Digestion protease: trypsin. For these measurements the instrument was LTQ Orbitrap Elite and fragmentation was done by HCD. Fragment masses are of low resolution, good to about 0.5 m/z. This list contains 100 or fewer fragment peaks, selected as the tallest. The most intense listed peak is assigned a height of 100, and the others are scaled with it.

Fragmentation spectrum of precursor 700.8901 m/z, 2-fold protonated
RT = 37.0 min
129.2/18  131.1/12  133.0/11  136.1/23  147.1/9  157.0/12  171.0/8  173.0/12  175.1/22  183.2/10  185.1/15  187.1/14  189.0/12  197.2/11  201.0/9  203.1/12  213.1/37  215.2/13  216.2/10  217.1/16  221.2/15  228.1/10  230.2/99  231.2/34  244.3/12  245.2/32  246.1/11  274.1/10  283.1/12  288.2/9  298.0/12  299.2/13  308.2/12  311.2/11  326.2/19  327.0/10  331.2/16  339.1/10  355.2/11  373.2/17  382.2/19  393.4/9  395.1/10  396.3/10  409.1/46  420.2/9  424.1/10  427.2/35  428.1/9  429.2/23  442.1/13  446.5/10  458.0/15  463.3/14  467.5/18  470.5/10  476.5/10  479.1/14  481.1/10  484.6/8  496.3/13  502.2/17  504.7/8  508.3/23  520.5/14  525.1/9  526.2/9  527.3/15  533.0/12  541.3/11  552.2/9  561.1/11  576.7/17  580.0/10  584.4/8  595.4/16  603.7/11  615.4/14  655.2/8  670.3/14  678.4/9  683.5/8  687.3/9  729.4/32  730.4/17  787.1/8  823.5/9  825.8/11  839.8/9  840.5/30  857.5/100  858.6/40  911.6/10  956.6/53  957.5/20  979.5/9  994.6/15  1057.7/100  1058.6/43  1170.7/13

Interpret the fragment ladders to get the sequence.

Precursor m/z 700.8901 at 2+ works out to 1399.766 Da neutral mass.

y ions in order from the C-terminus, measured from water plus a proton (19.018):
y1 175.1: +156.1 = R
y2 274.1: +99.0 = V
y3 373.2: +99.1 = V
y4 502.2: +129.0 = E
y5 615.4: +113.2 = L/I
y6 729.4: +114.0 = N
y7 857.5: +128.1 = K/Q
y8 956.6: +99.1 = V
y9 1057.7: +101.1 = T
y10 1170.7: +113.0 = L/I
Last y ion to MH+: 230.1 = a gap that fits D + D, or E + T, or M + V (order open)

Together the steps give (230.1 Da)LTV(K/Q)NLEVVR, with each open stretch written as its mass. Mass does not tell L from I, so L stands for either.

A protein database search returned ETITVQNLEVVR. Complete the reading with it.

Gap 230.1 -> ET (230.090)
Calculated mass 1399.767 Da; observed 1399.766 Da.

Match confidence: 99%
Peak identities:
y9	1057.7
y7	857.5
y8	956.6
y9 13C	1058.6
y7 13C	858.6
b2-H2O	213.1
b4-H2O	427.2
y6	729.4
y7^2+	429.2
y1	175.1
y8 13C	957.5
b3-H2O	326.2
y6 13C	730.4
y3	373.2
y4	502.2
y5	615.4
y10	1170.7
a2	203.1
y2	274.1
b4-H2O 13C	428.1